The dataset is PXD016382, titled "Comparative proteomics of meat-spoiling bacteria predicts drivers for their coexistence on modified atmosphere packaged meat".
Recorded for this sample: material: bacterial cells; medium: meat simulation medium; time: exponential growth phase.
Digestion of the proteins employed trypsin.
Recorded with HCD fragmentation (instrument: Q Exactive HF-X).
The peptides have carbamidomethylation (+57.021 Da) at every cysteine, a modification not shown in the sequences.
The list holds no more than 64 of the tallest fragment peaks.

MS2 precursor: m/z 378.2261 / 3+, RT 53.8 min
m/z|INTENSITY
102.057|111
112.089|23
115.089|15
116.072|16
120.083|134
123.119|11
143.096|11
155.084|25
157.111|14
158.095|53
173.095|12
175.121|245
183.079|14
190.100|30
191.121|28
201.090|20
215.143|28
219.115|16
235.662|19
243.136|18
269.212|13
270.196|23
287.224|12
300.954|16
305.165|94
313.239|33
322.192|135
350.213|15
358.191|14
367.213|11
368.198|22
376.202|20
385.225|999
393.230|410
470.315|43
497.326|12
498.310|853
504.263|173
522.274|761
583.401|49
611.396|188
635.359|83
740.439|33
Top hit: RLDILEAFR
Match confidence: confident
PTMs: none
Chemical formula: C51H85N15O14
Monoisotopic mass: 1131.6400 Da
Mass error: +14.5 ppm
Share of listed intensity explained: 95%
Neutral mass: 1131.656 Da
Labelled peaks: y1 (175.12) | y2 (322.19) | y3 (393.23) | y4 (522.27) | y5 (635.36) | b2 (270.20) | b3 (385.23) | b4 (498.31) | b5 (611.40) | b6 (740.44) | y1-H2O (157.11) | y1-NH3 (158.10) | y2-NH3 (305.17) | y3-NH3 (376.20) | y4-H2O (504.26) | b3-H2O (367.21) | b3-NH3 (368.20) | a4 (470.32) | a5 (583.40) | int. EA-CO (173.10) | int. EA-H2O (183.08) | int. AF-CO (191.12) | int. EA (201.09) | int. LE-CO (215.14) | int. AF (219.12) | int. LE (243.14) | Imm-E (102.06) | Imm-R-NH3 (112.09) | Imm-F (120.08)